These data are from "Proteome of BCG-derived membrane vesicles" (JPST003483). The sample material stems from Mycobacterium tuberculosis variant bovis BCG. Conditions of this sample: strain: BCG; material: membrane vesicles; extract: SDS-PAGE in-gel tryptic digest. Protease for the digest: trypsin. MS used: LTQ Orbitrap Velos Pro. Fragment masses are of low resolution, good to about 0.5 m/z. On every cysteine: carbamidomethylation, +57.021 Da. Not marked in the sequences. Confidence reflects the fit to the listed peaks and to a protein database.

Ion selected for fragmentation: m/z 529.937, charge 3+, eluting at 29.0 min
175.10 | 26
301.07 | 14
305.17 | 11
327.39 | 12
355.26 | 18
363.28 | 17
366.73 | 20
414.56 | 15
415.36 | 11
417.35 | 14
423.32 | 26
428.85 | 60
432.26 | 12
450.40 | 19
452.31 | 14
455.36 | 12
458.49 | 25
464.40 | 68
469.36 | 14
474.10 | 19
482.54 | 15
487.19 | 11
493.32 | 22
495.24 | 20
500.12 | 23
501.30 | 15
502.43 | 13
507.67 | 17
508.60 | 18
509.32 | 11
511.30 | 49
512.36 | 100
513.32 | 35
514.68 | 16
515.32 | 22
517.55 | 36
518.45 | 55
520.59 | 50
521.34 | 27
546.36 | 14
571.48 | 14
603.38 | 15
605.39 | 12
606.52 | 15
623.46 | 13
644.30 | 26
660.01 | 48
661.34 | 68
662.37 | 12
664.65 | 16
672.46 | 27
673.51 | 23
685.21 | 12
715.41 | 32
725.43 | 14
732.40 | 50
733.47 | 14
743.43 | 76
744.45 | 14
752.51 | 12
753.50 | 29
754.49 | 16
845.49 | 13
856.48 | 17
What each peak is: y1 = 175.10, y3 = 432.26, y4 = 546.36, y5 = 661.34, y6 = 732.40, y6²⁺ = 366.73, y7 = 845.49, y7²⁺ = 423.32, y9²⁺ = 509.32, b6 = 672.46, b7 = 743.43, b8 = 856.48, b8²⁺ = 428.85, b9²⁺ = 464.40, y5-NH3 = 644.30, b7-H2O = 725.43, y5 13C = 662.37, y6 13C = 733.47, b7 13C = 744.45
Leading candidate: LESQLTALADNEQR - 99%
Modifications: none; Elemental formula: C65H110N20O26; Cleavages seen: 8 of 13; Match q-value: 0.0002; Order not fixed by the main ion series: L1-L5, E12-Q13